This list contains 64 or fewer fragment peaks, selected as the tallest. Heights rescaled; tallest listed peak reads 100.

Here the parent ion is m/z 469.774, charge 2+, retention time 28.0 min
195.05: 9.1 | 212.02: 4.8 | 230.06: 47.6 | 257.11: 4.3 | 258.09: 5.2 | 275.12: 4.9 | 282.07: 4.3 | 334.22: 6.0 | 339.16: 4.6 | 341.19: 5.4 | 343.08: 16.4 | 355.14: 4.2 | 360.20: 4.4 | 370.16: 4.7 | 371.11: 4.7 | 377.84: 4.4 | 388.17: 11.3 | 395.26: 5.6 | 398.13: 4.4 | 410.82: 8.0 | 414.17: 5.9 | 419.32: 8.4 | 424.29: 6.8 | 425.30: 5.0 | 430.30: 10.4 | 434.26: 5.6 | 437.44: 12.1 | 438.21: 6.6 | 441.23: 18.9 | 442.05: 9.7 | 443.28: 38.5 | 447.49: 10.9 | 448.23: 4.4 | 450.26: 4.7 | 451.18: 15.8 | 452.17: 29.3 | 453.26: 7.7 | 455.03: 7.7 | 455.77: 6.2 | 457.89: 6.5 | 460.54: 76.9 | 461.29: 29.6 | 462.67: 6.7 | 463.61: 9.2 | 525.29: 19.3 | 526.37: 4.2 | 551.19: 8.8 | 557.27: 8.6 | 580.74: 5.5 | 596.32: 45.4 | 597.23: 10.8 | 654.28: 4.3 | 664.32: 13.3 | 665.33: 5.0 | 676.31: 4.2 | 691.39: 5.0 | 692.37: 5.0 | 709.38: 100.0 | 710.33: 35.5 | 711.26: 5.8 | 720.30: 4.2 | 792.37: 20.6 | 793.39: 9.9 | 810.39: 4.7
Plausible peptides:
1) TQLAHLQK: 0.99
Modified residues: none
Elemental formula: C41H71N13O12
Explained intensity: 57%
Bond coverage: 7 of 7
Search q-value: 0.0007
Termini: one end was not made by the enzyme
Order taken from the database: none
Ion assignments: b2-H2O = 212.02 | b2 = 230.06 | y2-H2O = 257.11 | y2-NH3 = 258.09 | y2 = 275.12 | b3 = 343.08 | y6(2+) = 355.14 | y3-H2O = 370.16 | y3 = 388.17 | b4 = 414.17 | y7(2+) = 419.32 | precursor-H2O(2+) = 460.54 | y4 = 525.29 | y4 M+1 = 526.37 | b5 = 551.19 | y5 = 596.32 | y5 M+1 = 597.23 | b6 = 664.32 | b6 M+1 = 665.33 | y6-H2O = 691.39 | y6 = 709.38 | y6 M+1 = 710.33 | b7 = 792.37 | b7 M+1 = 793.39

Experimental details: The peptide ions were fragmented by CID; the mass spectrometer was Orbitrap Fusion ETD. Fragment masses are of low resolution, good to about 0.5 m/z. These are synthetic peptides, not a digest.